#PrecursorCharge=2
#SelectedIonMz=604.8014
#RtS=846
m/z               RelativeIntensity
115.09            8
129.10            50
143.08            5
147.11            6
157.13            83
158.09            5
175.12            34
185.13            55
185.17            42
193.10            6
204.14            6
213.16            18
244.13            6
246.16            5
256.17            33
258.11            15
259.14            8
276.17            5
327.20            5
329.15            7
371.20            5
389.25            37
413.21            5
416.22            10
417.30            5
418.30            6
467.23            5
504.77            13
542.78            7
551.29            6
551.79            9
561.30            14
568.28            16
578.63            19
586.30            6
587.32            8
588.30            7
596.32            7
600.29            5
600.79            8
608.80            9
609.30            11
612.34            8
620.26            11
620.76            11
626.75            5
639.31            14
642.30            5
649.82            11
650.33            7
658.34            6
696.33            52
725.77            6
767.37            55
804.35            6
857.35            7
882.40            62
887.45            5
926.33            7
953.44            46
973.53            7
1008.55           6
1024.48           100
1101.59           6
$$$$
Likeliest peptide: AIAADAGATYER - almost certain
Mods: none; Formula: C51H81N15O19; Monoisotopic mass: 1207.5833 Da; Explained intensity: 57%; Protein match: 3-isopropylmalate dehydratase large subunit (leuC, A0A4P6HQ03); Position in protein: 248-259; Precursor neutral mass: 1207.588 Da; Stretches of unproven order: A1-I2, Y10-E11
Assigned peaks: y1 = 175.12, y3 = 467.23, y4 = 568.28, y5 = 639.31, y6 = 696.33, y7 = 767.37, y8 = 882.40, y9 = 953.44, y10 = 1024.48, b2 = 185.13, b3 = 256.17, b4 = 327.20, y1-NH3 = 158.09, a2 = 157.13, int. AA-CO = 115.09, int. AA = 143.08, int. AAD = 258.11, int. AADA = 329.15

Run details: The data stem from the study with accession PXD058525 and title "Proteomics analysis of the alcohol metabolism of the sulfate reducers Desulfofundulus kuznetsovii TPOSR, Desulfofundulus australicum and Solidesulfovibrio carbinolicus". The sample: material: cells; genotype: wild type; treatment: electron donor: ethanol; dose: 20 mM; medium: sulfate basal medium with cobalt and vitamin B12; time: mid-exponential phase. For digestion, trypsin was used. The instrument was Orbitrap Exploris 480, and the fragmentation method was HCD.